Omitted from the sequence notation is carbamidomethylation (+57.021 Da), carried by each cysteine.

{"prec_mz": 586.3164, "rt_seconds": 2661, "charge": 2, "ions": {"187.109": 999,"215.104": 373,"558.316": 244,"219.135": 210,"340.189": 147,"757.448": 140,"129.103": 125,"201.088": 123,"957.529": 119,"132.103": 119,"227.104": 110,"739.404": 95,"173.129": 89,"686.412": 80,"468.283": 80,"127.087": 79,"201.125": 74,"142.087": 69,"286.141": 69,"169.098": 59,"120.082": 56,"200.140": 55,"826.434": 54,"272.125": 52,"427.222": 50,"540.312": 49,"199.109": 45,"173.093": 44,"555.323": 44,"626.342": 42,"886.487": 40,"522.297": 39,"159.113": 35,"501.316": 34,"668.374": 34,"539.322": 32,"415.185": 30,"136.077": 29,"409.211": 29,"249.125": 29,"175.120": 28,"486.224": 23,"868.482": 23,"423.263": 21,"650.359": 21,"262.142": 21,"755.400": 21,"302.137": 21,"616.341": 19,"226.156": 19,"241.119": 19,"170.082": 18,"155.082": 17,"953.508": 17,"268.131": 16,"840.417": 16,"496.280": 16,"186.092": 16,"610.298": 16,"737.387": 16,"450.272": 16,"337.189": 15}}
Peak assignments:
* 132.103 = y1
* 173.093 = int. AE-CO
* 187.109 = a2
* 199.109 = int. PE-CO
* 200.140 = int. AK
* 201.088 = int. AE
* 201.125 = y2-H2O
* 215.104 = b2
* 219.135 = y2
* 226.156 = int. KP
* 227.104 = int. PE
* 268.131 = b3-H2O
* 272.125 = int. AEA
* 286.141 = b3
* 340.189 = int. PEL
* 415.185 = b4
* 427.222 = int. PELS
* 468.283 = int. KPEL
* 486.224 = b5
* 558.316 = y5
* 686.412 = y6
* 757.448 = y7
* 840.417 = b8
* 868.482 = y8-H2O
* 886.487 = y8
* 953.508 = b9
* 957.529 = y9
Candidate: DVAEAKPELSL
Estimated probability: 99%
Lower-ranked matches: none in contention
Chemical formula: C51H86N12O19
Error: +4.3 ppm
Intensity explained: 71%
Species: Homo sapiens

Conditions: Taxonomy: Homo sapiens. Dissociation method: HCD.